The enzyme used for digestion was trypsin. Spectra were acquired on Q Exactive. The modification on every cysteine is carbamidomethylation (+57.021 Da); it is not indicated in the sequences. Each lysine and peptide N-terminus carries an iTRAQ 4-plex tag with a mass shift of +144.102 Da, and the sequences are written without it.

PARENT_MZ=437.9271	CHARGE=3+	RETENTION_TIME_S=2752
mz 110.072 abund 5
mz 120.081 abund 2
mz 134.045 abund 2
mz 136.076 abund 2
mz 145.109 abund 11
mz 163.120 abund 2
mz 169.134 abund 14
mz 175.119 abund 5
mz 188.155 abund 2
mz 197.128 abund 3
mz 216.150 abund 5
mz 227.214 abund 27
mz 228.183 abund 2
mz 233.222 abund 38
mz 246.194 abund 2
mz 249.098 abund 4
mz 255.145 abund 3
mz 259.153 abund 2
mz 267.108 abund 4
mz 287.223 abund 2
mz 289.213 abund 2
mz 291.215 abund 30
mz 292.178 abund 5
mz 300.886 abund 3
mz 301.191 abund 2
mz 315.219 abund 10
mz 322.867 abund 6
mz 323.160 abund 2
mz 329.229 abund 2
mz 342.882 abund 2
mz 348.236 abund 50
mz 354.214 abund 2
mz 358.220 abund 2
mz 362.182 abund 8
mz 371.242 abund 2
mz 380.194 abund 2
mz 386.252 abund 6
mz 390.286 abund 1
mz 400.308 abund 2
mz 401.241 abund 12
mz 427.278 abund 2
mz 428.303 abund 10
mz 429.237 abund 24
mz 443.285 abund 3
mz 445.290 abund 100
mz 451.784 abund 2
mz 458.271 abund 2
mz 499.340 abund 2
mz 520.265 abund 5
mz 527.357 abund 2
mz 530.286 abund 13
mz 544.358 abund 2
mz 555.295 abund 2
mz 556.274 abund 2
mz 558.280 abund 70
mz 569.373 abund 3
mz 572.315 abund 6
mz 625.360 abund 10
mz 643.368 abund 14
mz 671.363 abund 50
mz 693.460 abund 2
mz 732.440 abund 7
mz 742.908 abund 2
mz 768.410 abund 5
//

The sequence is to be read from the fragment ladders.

Precursor (3+) at m/z 437.9271: neutral mass 1310.759 Da.

Stepping through the y ions from the C-terminus, beginning from water plus a proton (19.018):
y1 291.215: +272.197 = K(+144.10)
y2 348.236: +57.021 = G
y3 445.290: +97.054 = P
y4 544.358: +99.068 = V
Beyond the last y ion, up to the whole peptide (MH+): 767.41 = an open gap

b series, N-terminal residue first, counted from a proton (1.007):
b1 292.178: +291.171 = F with the terminal +144.10
b2 429.237: +137.059 = H
b3 558.280: +129.043 = E
b4 671.363: +113.083 = L/I
b5 768.410: +97.047 = P

So the match is FHELPVPGK, and its mass works out to 1310.759 Da. The mass differences alone cannot distinguish L from I.

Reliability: 0.99
Fragment matches: 110.07: immonium H | 120.08: immonium F | 145.11: cleaved tag | 169.13: int(PV-CO) | 197.13: int(PV) | 249.10: int(HE-H2O) | 267.11: int(HE) | 291.22: y1 | 292.18: b1 | 348.24: y2 | 362.18: int(HEL-H2O) | 380.19: int(HEL) | 401.24: a2 | 427.28: y3-H2O | 429.24: b2 | 445.29: y3 | 530.29: a3 | 544.36: y4 | 558.28: b3 | 643.37: a4 | 671.36: b4 | 768.41: b5